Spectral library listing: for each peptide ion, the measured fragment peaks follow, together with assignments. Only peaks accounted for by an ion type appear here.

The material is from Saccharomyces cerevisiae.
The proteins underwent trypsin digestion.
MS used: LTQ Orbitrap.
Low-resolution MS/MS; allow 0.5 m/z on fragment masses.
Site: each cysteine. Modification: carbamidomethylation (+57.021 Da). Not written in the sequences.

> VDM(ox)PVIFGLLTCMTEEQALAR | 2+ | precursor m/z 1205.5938
1. 430.4,8 <y4>
2. 558.4,15 <y5 or b5>
3. 671.3,15 <b6>
4. 687.4,32 <y6>
5. 816.4,23 <y7>
6. 818.6,12 <b7>
7. 917.5,36 <y8>
8. 970.5,8 <b9-H2O>
9. 988.3,25 <b9>
10. 1025.3,31 <y18^2>
11. 1048.6,34 <y9>
12. 1098.7,9 <y19^2>
13. 1101.4,37 <b10>
14. 1184.5,19 <b11-H2O>
15. 1191.6,12 <y10-NH3>
16. 1309.6,100 <y11>
17. 1362.5,13 <b12>
18. 1422.7,66 <y12>
19. 1493.6,12 <b13>
20. 1535.6,11 <y13>
21. 1592.8,65 <y14>
22. 1721.9,8 <y15-H2O>
23. 1723.8,16 <b15>
24. 1739.8,84 <y15>
25. 1740.8,10 <y15 isotope>
26. 1852.8,51 <y16 or b16>
27. 1980.8,16 <b17>
Probability: 0.99

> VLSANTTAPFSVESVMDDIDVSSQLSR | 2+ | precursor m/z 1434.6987
1. 590.2,15 <y5>
2. 677.3,97 <y6>
3. 740.4,32 <b8-H2O>
4. 776.4,45 <y7>
5. 777.3,15 <y7 isotope>
6. 891.5,90 <y8>
7. 1004.5,35 <y9>
8. 1091.5,14 <y20^2>
9. 1119.7,42 <y10>
10. 1234.6,54 <y11>
11. 1249.5,34 <y23^2>
12. 1299.6,12 <b13-H2O>
13. 1317.6,12 <b13>
14. 1328.5,48 <y25^2>
15. 1365.8,100 <y12>
16. 1464.7,12 <y13>
17. 1503.8,17 <b15>
18. 1551.8,76 <y14>
19. 1680.7,93 <y15>
20. 1779.9,20 <y16>
21. 1867.0,54 <y17>
22. 1959.9,21 <b19-H2O>
23. 1977.8,25 <b19>
Probability: 0.99

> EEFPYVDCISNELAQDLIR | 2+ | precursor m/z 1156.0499
1. 401.3,4 <y3>
2. 516.3,11 <y4>
3. 644.4,18 <y5>
4. 648.3,7 <b5-H2O>
5. 715.5,42 <y6>
6. 747.2,5 <b6-H2O>
7. 765.4,7 <b6>
8. 828.5,15 <y7>
9. 862.3,4 <b7-H2O>
10. 880.4,4 <b7>
11. 944.9,15 <y16-H2O^2 or y16-NH3^2>
12. 953.7,100 <y16^2>
13. 957.5,10 <y8>
14. 958.4,4 <y8 isotope>
15. 1027.2,62 <y17^2>
16. 1071.6,10 <y9>
17. 1072.5,4 <y9 isotope>
18. 1271.8,6 <y11>
19. 1431.7,21 <y12>
20. 1432.8,4 <y12 isotope>
21. 1465.5,6 <b12-H2O>
22. 1546.8,46 <y13>
23. 1547.8,18 <y13 isotope>
24. 1579.6,4 <b13-NH3>
25. 1596.7,10 <b13>
26. 1597.7,5 <b13 isotope>
27. 1645.9,12 <y14>
28. 1667.6,6 <b14>
Probability: 0.99